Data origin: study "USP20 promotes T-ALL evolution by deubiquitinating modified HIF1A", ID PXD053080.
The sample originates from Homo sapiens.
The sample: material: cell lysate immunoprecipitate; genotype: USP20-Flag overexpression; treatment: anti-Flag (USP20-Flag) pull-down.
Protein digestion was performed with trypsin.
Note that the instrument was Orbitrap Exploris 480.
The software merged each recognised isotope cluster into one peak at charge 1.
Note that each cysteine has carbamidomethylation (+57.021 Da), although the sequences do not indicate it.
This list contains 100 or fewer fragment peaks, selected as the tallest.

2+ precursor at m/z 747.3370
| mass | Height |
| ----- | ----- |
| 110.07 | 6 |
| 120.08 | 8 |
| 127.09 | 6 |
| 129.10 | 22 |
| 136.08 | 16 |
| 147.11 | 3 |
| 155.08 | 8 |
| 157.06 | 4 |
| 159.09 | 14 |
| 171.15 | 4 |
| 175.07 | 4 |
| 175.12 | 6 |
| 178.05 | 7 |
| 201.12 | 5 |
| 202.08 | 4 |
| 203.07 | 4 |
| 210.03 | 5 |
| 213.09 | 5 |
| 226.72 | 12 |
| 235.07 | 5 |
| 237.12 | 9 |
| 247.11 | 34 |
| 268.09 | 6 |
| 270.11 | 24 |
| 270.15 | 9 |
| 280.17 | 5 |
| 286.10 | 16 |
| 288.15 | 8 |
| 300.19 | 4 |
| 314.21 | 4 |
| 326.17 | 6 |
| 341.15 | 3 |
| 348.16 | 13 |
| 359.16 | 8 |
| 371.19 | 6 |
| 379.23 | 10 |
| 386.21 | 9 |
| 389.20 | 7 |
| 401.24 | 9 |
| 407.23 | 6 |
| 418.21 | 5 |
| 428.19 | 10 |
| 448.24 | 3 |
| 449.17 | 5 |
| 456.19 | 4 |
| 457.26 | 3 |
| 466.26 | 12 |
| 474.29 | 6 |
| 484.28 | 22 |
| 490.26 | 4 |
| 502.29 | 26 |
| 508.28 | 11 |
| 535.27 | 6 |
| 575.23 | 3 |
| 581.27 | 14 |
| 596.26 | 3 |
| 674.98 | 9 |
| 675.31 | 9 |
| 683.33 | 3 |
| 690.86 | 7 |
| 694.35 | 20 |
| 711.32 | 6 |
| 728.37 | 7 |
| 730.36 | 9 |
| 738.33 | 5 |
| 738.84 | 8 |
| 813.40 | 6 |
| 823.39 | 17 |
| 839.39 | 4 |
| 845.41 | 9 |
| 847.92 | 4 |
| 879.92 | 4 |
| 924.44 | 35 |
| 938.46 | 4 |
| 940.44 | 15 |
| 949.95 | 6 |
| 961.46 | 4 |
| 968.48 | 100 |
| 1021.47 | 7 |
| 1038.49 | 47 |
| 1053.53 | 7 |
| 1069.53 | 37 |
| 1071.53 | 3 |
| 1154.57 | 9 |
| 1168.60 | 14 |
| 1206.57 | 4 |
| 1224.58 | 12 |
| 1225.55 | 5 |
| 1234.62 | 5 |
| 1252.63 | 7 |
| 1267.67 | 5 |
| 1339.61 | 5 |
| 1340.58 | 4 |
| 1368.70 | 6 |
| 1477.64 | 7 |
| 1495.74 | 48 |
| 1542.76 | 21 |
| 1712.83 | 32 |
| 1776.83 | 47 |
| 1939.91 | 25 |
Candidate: GPDWNTELYNER, 99%
PTMs: none; Molecular formula: C65H92N18O23; Calculated mass: 1492.6583 Da; Source protein: Phosphorylase b kinase regulatory subunit alpha, skeletal muscle isoform (PHKA1, P46020); Residues: 791-802; Measured neutral mass: 1492.659 Da; Order not fixed by the main ion series: G1-P2, N10-E11
Peak assignments: 175.12 y(1) +R; 418.21 y(3) +NE; 581.27 y(4) +Y; 694.35 y(5) +L; 823.39 y(6) +E; 924.44 y(7) +T; 1038.49 y(8) +N; 1224.58 y(9) +W; 1339.61 y(10) +D; 155.08 b(2) +GP; 270.11 b(3) +D; 456.19 b(4) +W; 1021.47 y(8)-NH3; 1206.57 y(9)-H2O; 127.09 a(2); 428.19 a(4); 738.33 prec-H2O²⁺; 136.08 immonium Y; 159.09 immonium W